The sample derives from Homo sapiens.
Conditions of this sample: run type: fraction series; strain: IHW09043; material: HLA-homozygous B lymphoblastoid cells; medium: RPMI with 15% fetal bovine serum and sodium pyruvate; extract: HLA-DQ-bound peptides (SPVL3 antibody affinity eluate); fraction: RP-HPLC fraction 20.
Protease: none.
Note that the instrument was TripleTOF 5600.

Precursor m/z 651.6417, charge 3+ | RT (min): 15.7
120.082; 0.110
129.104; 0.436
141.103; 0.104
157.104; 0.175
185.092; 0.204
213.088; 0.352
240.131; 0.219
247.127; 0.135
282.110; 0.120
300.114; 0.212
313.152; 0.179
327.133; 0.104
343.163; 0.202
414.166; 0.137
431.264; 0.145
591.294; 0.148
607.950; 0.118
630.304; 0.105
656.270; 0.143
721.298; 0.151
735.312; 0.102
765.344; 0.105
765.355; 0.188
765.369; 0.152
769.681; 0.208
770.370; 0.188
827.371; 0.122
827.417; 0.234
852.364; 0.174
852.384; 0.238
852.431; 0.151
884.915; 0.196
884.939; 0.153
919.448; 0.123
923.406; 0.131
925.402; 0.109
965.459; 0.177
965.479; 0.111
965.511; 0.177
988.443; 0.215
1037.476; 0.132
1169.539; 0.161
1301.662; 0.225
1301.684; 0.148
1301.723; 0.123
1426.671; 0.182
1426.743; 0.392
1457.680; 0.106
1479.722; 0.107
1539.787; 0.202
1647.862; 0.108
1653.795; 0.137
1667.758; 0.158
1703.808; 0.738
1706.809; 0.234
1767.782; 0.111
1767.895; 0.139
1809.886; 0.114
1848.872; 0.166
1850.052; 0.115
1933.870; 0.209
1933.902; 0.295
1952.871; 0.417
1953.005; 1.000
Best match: SPDNIEKGM(+15.99)ISSSKTDDL - 99%
PTMs: oxidation on M9
Chemical formula: C79H133N21O34S
Monoisotopic mass: 1951.9045 Da
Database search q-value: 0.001
From protein: Next to BRCA1 gene 1 protein (NBR1, Q14596)
Position in protein: 486-503
Identified fragments: y2 (247.127), y5 (591.294), y7 (765.369), y8 (852.384), y9 (965.479), y11 (1169.539), y13 (1426.671), y14 (1539.787), y14++ (770.370), y15 (1653.795), y15++ (827.417), y16++ (884.915), b2 (185.092), b3 (300.114), b4 (414.166), b9 (988.443), b16 (1706.809), y17-NH3 (1848.872), b3-H2O (282.110), internal DNI (343.163)